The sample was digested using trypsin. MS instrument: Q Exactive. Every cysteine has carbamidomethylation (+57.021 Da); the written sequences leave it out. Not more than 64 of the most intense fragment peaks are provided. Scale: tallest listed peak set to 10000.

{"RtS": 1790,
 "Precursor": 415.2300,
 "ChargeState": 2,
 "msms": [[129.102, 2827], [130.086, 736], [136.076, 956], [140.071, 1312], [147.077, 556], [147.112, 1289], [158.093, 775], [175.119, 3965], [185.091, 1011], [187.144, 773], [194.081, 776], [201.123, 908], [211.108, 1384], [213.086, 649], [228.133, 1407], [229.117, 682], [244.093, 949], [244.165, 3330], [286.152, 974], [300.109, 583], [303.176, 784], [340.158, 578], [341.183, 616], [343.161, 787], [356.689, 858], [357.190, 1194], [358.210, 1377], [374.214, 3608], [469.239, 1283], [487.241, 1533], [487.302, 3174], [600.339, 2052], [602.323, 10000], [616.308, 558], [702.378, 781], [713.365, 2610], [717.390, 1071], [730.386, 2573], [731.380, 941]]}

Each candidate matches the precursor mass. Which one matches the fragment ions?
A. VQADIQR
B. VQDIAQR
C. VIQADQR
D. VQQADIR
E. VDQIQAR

Selected: B, VQDIAQR.

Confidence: 0.99
Explained peaks: 175.119 [y(1)+] | 303.176 [y(2)+] | 374.214 [y(3)+] | 487.302 [y(4)+] | 602.323 [y(5)+] | 730.386 [y(6)+] | 228.133 [b(2)+] | 343.161 [b(3)+] | 158.093 [y(1)-NH3+] | 286.152 [y(2)-NH3+] | 357.190 [y(3)-NH3+] | 713.365 [y(6)-NH3+] | 356.689 [y(6)-H2O++] | 211.108 [b(2)-NH3+] | 201.123 [int. DI-CO] | 229.117 [int. DI] | 244.093 [int. QD]